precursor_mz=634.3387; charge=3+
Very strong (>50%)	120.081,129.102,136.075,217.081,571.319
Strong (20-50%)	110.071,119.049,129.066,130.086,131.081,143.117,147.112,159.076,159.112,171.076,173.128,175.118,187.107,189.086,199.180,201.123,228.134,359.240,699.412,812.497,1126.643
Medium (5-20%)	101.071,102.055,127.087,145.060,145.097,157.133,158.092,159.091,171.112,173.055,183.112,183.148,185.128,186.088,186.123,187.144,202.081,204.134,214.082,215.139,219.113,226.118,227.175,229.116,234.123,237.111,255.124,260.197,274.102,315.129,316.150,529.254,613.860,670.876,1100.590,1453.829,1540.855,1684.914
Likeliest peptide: TDGSSLDVSNLLKPDLAR
Reliability: near certain
Modified residues: none | Monoisotopic mass: 1899.9902 Da | Error: +2.2 ppm | Explained intensity: 34% | Bonds covered: 11 of 17 | Protein: Chaperone ATPase (DASC09_034510, A0AAV5QNC4) | Order taken from the database: T1-D2, D7-V8, S9-L11, P14-D15, L16-A17
Fragment assignments: [(158.092, "y1-NH3"), (175.118, "y1"), (189.086, "a2"), (217.081, "b2"), (274.102, "b3"), (316.150, "int(SLD)"), (359.240, "y3"), (571.319, "y5"), (670.876, "y12^2"), (699.412, "y6"), (812.497, "y7"), (1126.643, "y10"), (1453.829, "y13"), (1540.855, "y14"), (1684.914, "y16")]

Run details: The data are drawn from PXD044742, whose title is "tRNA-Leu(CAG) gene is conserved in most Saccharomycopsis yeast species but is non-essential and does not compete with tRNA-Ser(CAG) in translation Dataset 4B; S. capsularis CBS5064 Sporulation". The sample material stems from Saccharomycopsis capsularis. The study asks whether the conserved tRNA-Leu(CAG) gene of Saccharomycopsis yeasts causes CUG codons to be read as leucine as well as serine, particularly in meiosis and sporulation genes. This dataset holds shotgun proteomics of sporulating Saccharomycopsis capsularis strain CBS 5064 cultures, searched for CUG-site amino acid identity. Sample details: strain: CBS 5064; material: cells; treatment: sporulation conditions; medium: YM agar; time: 24 days at 25 °C. Enzymatic digestion was performed using trypsin. Instrument of acquisition: Q Exactive. Peaks come from MaxQuant's processed lists, in which most multiply charged fragments are given as 1+.